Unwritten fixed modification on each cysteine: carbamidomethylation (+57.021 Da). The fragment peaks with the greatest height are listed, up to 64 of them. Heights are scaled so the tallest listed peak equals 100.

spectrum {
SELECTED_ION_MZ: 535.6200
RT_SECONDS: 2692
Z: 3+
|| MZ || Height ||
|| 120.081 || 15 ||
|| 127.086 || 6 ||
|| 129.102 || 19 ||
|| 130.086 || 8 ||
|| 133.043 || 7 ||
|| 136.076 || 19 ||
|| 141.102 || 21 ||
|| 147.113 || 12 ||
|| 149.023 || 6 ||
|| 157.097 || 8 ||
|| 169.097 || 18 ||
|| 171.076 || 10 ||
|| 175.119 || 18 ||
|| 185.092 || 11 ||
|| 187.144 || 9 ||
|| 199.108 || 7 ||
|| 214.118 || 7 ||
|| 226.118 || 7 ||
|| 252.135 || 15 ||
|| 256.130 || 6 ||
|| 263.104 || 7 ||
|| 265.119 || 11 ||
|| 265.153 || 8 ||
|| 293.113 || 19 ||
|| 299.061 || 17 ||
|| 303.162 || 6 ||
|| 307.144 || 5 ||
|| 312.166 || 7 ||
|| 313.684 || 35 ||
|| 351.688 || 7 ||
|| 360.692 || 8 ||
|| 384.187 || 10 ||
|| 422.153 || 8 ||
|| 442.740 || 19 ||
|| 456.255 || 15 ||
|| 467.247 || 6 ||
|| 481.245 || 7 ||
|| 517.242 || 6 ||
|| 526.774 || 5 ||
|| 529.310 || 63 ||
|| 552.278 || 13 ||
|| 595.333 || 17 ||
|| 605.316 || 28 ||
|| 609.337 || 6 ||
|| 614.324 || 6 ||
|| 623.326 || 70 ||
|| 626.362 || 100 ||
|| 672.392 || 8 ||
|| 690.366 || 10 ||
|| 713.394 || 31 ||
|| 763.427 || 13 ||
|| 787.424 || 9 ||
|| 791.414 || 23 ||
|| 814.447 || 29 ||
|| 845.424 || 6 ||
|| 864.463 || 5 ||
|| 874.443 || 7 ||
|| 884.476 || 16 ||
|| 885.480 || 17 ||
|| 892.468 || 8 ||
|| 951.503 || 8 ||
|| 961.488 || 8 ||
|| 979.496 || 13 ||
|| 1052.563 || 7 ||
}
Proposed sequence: RPAGPGSPATSPPASVR (probable)
Molecular formula: C68H113N23O22 | Precursor mass error: -3.0 ppm | Bond coverage: 7 of 16 | Source protein: G-protein coupled receptor 143 (GPR143, P51810) | Location: 53-69 | Species: Homo sapiens | Neutral mass: 1603.838 Da | Residues whose order the peaks leave open: R1-S7, P13-V16
Assignments: 626.362: y6 | 623.326: b7 | 529.310: y5 | 313.684: y6^2 | 713.394: y7 | 814.447: y8 | 605.316: b7-18 | 791.414: b9 | 141.102: int PA-28 | 175.119: y1 | 169.097: int PA | 885.480: y9 | 595.333: a7 | 979.496: b11 | 185.092: int SP | 951.503: a11 | 961.488: b11-18 | 157.097: int SP-28 | 892.468: b10 | 360.692: b8^2 | 226.118: int PAG | 481.245: b11-18^2 | 312.166: b7^2 | 874.443: b10-18 | 351.688: b8-18^2 | 303.162: b7-18^2 | 609.337: y6-17 | 256.130: int SPA | 526.774: y11-17^2 | 864.463: a10

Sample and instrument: Species sampled: Homo sapiens. Sample details: strain: OVISE; material: cultured cells; genotype: ARID1A mutant with tet-inducible wild-type ARID1A; treatment: doxycycline (ARID1A induction); dose: 1 µg/ml; time: 96 h; medium: RPMI 1640 with 10% fetal calf serum. Protein digestion was performed with trypsin. Peptides were fragmented with HCD.